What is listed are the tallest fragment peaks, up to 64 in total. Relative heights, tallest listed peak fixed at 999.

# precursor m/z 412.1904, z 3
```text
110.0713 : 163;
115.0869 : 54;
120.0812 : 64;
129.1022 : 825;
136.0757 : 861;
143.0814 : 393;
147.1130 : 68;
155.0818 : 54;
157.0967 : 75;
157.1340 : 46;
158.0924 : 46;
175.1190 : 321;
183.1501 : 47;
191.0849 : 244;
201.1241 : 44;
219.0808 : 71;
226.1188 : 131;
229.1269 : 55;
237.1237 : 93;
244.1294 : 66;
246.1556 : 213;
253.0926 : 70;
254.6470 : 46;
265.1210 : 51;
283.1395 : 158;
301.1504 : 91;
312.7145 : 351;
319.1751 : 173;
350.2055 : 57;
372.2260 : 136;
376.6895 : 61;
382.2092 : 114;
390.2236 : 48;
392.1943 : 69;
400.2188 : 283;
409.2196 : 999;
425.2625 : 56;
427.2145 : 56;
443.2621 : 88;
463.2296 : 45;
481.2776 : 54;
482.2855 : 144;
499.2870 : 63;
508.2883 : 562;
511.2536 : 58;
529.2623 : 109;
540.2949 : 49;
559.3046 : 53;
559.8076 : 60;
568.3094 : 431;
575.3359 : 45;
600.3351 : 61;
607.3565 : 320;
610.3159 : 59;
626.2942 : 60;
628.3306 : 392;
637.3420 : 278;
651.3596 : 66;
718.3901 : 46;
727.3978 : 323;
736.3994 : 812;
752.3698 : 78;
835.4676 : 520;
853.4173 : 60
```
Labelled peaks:
* 175.1190 = y1 +R
* 425.2625 = y3 +HL
* 540.2949 = y4 +D
* 637.3420 = y5 +P
* 319.1751 = y5²⁺
* 752.3698 = y6 +D
* 376.6895 = y6²⁺
* 853.4173 = y7 +T
* 427.2145 = y7²⁺
* 219.0808 = b2 +SM
* 158.0924 = y1-NH3
* 191.0849 = a2
* 463.2296 = internal PDHL
* 110.0713 = imm H
* 136.0757 = imm Y
Proposed sequence: SMYTDPDHLR
Confidence in the match: very high
Modified residues: none
Precursor error: +3.7 ppm
Explained intensity: 22%
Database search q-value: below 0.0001
Protein match: Tryptophan--tRNA ligase (trpS2, A0A6N2XF02)
Precursor neutral mass: 1233.549 Da
Order not fixed by the main ion series: S1-M2, H8-L9
Probably mixed in: VGDKVEVVYAR/3 at m/z 412.23, with b2 157.0967, y2 246.1556, b4 400.2188, y3 409.2196, b5 499.2870, y4 508.2883, y5 607.3565, b6 628.3306, b7 727.3978, y6 736.3994, y7 835.4676

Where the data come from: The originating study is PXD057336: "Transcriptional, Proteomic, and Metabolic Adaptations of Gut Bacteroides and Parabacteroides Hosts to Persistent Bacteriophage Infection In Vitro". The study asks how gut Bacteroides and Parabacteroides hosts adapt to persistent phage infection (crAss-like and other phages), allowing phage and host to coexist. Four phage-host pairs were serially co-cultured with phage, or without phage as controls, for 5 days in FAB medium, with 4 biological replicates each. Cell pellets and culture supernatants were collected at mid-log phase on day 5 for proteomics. Protein digestion was performed with trypsin. Fragment spectra were generated by HCD and measured on Orbitrap Exploris 480.